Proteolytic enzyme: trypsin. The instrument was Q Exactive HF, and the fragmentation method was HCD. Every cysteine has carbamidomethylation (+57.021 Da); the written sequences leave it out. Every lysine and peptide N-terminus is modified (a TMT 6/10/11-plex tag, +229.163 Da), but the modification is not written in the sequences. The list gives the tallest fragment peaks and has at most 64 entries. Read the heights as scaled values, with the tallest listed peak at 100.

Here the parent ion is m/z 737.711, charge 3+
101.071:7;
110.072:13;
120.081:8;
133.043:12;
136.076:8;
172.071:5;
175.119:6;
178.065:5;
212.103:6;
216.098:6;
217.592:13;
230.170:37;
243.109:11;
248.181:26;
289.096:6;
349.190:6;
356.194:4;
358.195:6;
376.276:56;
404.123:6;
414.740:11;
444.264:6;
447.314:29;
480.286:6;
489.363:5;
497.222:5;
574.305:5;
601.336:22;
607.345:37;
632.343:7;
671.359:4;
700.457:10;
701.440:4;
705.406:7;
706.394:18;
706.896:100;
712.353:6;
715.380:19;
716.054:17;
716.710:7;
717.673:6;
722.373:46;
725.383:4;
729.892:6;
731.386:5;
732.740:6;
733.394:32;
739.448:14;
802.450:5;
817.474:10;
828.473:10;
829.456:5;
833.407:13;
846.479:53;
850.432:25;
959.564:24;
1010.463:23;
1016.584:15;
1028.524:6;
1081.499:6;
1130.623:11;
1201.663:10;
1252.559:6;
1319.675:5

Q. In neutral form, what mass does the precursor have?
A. A neutral mass of 2210.111 Da follows from (m/z − 1.00728) × 3.

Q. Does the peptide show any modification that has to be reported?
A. None.

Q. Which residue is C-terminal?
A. Lysine, K.

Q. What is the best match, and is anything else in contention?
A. VDSTTLLGNACQDCAK
Confidence: high

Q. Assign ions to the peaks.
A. 101.071 (Imm-Q); 133.043 (Imm-C(cam)); 172.071 (int(GN)); 230.170 (whole tag); 243.109 (int(GNA)); 289.096 (int(CQ)); 356.194 (int(LGNA)); 376.276 (y1); 404.123 (int(CQD)); 444.264 (b2); 447.314 (y2); 497.222 (y6-NH3++); 607.345 (y3); 632.343 (b4); 715.380 (b5-H2O); 722.373 (y4); 733.394 (b5); 828.473 (b6-H2O); 833.407 (y5-NH3); 846.479 (b6); 850.432 (y5); 959.564 (b7); 1010.463 (y6); 1016.584 (b8); 1081.499 (y7); 1130.623 (b9); 1201.663 (b10); 1252.559 (y9)

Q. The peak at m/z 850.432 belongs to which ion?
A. The peak at m/z 850.432 is the ion y5, which here means the last 5 residues (QDCAK), charge 1+.

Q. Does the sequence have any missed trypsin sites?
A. None.

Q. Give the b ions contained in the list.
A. b2, b4, b5, b6, b7, b8, b9 and b10.

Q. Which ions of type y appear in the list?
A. y1, y2, y3, y4, y5, y6, y7 and y9.